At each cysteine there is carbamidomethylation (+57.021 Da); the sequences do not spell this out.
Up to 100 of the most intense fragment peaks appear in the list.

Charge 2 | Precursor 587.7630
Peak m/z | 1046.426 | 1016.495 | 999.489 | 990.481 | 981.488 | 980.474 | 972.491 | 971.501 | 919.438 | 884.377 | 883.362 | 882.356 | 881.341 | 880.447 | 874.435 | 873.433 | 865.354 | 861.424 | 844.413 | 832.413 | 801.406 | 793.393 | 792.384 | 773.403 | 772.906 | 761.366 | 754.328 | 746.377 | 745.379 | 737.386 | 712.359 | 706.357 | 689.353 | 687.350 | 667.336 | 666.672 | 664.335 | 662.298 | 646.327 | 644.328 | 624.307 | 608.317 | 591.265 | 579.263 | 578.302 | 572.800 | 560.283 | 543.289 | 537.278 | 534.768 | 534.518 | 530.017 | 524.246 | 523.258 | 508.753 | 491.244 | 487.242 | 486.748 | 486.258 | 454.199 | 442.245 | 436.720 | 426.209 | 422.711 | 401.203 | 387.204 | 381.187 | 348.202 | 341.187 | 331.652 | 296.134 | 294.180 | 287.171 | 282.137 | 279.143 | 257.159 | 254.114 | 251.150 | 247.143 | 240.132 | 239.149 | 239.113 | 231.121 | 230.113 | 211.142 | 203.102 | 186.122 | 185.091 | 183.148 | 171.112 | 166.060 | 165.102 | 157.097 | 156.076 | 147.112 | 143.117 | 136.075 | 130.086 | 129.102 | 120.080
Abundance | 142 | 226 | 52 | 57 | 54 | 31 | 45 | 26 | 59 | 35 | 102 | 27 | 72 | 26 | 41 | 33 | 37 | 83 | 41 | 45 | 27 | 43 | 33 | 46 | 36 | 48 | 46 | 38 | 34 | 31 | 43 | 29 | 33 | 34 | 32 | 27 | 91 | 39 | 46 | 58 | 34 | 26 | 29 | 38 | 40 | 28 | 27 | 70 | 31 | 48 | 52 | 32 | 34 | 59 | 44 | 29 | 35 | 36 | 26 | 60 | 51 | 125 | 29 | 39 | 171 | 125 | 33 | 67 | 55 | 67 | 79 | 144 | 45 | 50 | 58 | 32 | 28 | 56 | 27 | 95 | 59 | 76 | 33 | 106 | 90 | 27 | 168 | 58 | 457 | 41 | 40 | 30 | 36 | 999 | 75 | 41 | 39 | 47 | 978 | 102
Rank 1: KYETEDDFK
Estimated probability: 0.90
Modifications: none | Chemical formula: C52H75N11O20 | Calculated monoisotopic mass: 1173.5190 Da | Explained intensity: 23% | Precursor neutral mass: 1173.511 Da | Order not fixed by the main ion series: T4-D7
Ion assignments: 120.080 [imm(F)], 129.102 [y(1)-H2O], 130.086 [y(1)-NH3], 136.075 [imm(Y)], 147.112 [y(1)], 294.180 [y(2)], 754.328 [y(6)], 865.354 [y(7)-H2O], 881.341 [b(7)], 883.362 [y(7)], 1046.426 [y(8)]

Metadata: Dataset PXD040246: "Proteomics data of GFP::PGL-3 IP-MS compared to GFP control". Source species: Caenorhabditis elegans. Recorded for this sample: material: embryos; treatment: heat stress (26 °C); extract: GFP-Trap immunoprecipitation. Peptides were produced with trypsin as the protease. Instrument and fragmentation method: Orbitrap Exploris 480, HCD.